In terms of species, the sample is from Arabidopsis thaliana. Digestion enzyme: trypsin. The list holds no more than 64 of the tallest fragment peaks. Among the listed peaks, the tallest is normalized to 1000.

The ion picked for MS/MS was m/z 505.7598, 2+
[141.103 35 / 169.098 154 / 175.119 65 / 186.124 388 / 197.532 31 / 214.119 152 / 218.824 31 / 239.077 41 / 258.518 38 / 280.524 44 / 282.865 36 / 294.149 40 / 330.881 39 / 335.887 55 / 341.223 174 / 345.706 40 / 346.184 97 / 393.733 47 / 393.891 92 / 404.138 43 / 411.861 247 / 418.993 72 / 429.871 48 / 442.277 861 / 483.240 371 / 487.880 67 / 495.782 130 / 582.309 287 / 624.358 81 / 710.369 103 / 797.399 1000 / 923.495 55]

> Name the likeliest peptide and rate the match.
NVSQVHGNR (confident, 99%)

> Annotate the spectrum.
[(175.12, "y1"), (346.18, "y3"), (483.24, "y4"), (582.31, "y5"), (710.37, "y6"), (797.40, "y7"), (214.12, "b2"), (186.12, "a2")]